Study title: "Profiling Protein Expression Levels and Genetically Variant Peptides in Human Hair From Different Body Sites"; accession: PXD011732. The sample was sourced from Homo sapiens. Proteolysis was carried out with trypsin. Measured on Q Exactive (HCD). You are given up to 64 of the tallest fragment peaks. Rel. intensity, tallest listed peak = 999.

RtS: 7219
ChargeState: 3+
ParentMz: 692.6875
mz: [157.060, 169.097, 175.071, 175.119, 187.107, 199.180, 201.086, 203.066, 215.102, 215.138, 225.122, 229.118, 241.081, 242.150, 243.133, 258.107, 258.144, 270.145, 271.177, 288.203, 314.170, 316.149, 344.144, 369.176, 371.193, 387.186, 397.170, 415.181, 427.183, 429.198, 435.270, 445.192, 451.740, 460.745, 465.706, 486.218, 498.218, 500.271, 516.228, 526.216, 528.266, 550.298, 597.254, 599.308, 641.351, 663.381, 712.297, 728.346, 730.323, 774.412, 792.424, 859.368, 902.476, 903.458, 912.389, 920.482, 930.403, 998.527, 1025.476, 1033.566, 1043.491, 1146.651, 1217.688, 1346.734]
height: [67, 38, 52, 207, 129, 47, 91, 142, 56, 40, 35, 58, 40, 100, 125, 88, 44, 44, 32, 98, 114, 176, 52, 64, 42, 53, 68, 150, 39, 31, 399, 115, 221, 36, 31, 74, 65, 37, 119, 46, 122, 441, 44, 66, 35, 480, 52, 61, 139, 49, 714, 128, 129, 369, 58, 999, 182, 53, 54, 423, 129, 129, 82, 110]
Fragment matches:
175.119  y1 +R
288.203  y2 +L
435.270  y3 +F
550.298  y4 +D
663.381  y5 +I
792.424  y6 +E
920.482  y7 +Q
460.745  y7²⁺
1033.566  y8 +I
1146.651  y9 +L
1217.688  y10 +A
1346.734  y11 +E
203.066  b2 +SD
316.149  b3 +L
445.192  b4 +E
516.228  b5 +A
730.323  b7 +N[+0.9840]V
859.368  b8 +E
930.403  b9 +A
1043.491  b10 +L
271.177  y2-NH3
774.412  y6-H2O
902.476  y7-H2O
903.458  y7-NH3
451.740  y7-H2O²⁺
427.183  b4-H2O
498.218  b5-H2O
912.389  b9-H2O
1025.476  b10-H2O
175.071  a2
187.107  internal N[+0.9840]V-CO
201.086  internal EA
215.102  internal N[+0.9840]V
215.138  internal LE-CO
225.122  internal LE-H2O
229.118  internal DL
242.150  internal IQ
243.133  internal LE
258.107  internal QE
314.170  internal LEA
344.144  internal N[+0.9840]VE
371.193  internal IQE
415.181  internal EAN[+0.9840]V
429.198  internal DLEA
486.218  internal QEID
Candidates: {"SDLEAN[+0.9840]VEALIQEIDFLR": "high"}
Monoisotopic mass: 2075.0423 Da; Precursor error: -0.8 ppm; Intensity explained: 88%; Cleavages seen: 15 of 17